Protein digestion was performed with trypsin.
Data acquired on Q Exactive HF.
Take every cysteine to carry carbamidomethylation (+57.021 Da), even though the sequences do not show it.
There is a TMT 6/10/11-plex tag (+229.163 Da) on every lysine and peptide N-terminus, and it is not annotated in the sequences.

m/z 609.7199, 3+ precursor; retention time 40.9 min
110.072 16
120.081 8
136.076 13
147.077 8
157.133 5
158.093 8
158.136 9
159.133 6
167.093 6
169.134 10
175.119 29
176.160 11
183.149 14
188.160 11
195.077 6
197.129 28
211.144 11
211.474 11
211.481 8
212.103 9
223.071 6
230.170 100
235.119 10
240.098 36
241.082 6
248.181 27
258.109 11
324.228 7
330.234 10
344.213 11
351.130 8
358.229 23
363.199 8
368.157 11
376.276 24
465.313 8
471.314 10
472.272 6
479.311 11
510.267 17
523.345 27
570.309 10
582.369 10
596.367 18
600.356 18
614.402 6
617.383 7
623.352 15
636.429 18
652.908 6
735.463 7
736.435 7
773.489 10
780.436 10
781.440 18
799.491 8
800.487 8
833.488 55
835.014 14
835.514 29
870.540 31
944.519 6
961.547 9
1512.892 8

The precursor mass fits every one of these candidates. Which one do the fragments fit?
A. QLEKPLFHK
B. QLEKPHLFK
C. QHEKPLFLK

B. Matched b and y ions per candidate: 9 for A, 13 for B and 5 for C.

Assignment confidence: 99%
Explained peaks: 230.170: intact tag | 870.540: y5 | 523.345: y2 | 376.276: y1 | 358.229: b1 | 596.367: b6++ | 636.429: y3 | 600.356: b3 | 110.072: imm. H | 479.311: b4++ | 471.314: b2 | 330.234: a1 | 773.489: y4 | 120.081: imm. F | 735.463: y8++ | 652.908: b7++ | 614.402: y6++